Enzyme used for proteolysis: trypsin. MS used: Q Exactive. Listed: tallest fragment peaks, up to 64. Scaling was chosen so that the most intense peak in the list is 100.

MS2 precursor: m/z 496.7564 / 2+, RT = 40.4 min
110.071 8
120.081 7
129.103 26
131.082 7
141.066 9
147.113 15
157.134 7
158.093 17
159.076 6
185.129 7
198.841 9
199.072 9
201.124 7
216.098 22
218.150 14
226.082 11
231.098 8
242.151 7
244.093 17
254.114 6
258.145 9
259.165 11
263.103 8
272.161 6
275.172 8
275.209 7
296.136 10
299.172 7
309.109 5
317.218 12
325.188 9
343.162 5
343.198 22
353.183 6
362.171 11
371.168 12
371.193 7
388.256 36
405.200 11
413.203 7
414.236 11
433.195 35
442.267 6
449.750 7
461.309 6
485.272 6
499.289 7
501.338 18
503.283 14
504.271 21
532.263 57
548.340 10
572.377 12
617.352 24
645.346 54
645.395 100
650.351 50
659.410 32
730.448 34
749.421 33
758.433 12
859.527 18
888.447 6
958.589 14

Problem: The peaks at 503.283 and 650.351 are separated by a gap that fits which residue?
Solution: A gap of 147.068 fits phenylalanine (F), residue mass 147.068.

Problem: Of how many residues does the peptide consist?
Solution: Its length is 8 residues.

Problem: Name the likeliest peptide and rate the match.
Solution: NEVFDLQK
Confidence: 99%
Alternatives: none in contention

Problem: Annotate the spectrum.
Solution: {"imm F": 120.08, "y_1-H2O": 129.10, "y_1": 147.11, "a_2": 216.10, "b_2-H2O": 226.08, "b_2": 244.09, "y_2-NH3": 258.15, "y_2": 275.17, "b_3": 343.16, "VFD internal": 362.17, "y_3": 388.26, "y_4-H2O": 485.27, "y_4": 503.28, "y_5": 650.35, "y_6": 749.42}
Likely co-fragmented peptide: SAHHVLLASALAVAK, 3+, precursor 496.63. Ions: b_2 159.08, y_2 218.15, b_3 296.14, y_3 317.22, b_4 433.20, y_5 501.34, b_5 532.26, y_6 572.38, b_6 645.35, y_7 659.41, y_8 730.45, b_7 758.43